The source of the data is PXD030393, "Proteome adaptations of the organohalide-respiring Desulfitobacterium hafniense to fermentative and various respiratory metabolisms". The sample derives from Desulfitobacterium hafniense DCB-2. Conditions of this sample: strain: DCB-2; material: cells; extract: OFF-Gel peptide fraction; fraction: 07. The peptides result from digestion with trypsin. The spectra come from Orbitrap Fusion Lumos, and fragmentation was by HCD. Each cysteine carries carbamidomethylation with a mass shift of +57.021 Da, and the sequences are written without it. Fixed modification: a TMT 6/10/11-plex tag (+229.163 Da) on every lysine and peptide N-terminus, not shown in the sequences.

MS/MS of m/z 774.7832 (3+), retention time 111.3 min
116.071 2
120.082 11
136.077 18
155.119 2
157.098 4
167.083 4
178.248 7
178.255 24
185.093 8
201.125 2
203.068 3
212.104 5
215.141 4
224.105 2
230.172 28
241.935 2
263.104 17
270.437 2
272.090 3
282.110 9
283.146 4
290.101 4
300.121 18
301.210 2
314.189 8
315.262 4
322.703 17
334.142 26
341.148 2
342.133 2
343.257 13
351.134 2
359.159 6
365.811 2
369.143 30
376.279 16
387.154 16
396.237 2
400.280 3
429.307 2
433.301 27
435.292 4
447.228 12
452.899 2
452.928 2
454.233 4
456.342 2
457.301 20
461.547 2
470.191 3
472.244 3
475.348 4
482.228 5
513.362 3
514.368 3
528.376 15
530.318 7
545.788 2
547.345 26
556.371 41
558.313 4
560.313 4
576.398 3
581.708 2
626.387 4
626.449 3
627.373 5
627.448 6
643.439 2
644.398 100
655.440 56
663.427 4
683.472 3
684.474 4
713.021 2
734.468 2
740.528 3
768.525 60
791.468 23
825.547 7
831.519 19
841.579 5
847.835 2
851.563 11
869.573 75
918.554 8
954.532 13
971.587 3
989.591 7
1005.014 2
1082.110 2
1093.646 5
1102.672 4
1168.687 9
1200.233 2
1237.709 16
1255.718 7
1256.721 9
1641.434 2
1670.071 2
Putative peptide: INVVLTPSDSIYFPNGK (0.99)
Elemental formula: C102[13C]8H174N22[15N]2O30; Theoretical neutral mass: 2321.3037 Da; Mass error: +10.4 ppm; Cleavages seen: 14 of 16; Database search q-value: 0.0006; Protein's organism: Desulfitobacterium hafniense; Precursor neutral mass: 2321.328 Da
Fragment matches:
120.082 imm. F
136.077 imm. Y
157.098 internal PS-CO
167.083 internal PS-H2O
185.093 internal PS
201.125 internal SI
203.068 internal SD
212.104 internal PN
215.141 internal LT
230.172 tag ion
272.090 internal SDS-H2O
282.110 internal PSD-H2O
290.101 internal SDS
300.121 internal PSD
314.189 y4-NH3(2+)
315.262 a1
322.703 y4(2+)
343.257 b1
376.279 y1
387.154 internal PSDS
396.237 y5(2+)
429.307 a2
433.301 y2
457.301 b2
528.376 a3
530.318 y3-NH3
547.345 y3
556.371 b3
626.387 y4-H2O
627.373 y4-NH3
627.448 a4
644.398 y4
655.440 b4
740.528 a5
768.525 b5
791.468 y5
841.579 a6
851.563 b6-H2O
869.573 b6
954.532 y6
1168.687 b9
1237.709 b10-H2O
1255.718 b10
1256.721 b10 13C